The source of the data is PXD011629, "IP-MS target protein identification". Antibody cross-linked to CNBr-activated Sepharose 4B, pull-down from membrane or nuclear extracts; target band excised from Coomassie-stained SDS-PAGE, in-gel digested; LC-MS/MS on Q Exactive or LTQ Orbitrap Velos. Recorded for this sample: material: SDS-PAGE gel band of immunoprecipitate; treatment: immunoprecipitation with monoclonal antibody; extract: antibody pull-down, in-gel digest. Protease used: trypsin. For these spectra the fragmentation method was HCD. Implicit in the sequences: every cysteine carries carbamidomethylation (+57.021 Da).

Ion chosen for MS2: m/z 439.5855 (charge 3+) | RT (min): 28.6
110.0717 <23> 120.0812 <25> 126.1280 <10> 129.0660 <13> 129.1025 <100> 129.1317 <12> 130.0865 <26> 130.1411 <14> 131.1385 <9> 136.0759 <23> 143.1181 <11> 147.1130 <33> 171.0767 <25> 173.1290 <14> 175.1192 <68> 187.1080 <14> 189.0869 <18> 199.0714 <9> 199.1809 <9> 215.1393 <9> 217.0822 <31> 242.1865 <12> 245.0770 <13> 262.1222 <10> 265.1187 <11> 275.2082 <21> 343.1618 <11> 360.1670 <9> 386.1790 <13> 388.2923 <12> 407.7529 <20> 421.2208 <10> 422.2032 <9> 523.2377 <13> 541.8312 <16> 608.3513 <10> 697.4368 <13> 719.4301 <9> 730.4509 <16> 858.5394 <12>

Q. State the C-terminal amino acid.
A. K (lysine).

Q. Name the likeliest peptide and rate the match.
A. TDELKNDLLKK
Confidence: 0.99

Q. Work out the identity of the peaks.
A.
y1-H2O	129.1025
y1-NH3	130.0865
y1	147.1130
a2	189.0869
b2-H2O	199.0714
b2	217.0822
y2	275.2082
internal NDL	343.1618
y3	388.2923
y9-H2O++	541.8312
y10++	608.3513
y6	730.4509
y7	858.5394

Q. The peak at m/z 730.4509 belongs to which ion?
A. The ion observed at m/z 730.4509 is y6. It represents the last 6 residues (NDLLKK), charge 1+.

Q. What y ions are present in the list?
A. y1, y2, y3, y6, y7 and y10.

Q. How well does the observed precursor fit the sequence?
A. From the calculated m/z, 439.5855, an error of 0.0 ppm follows.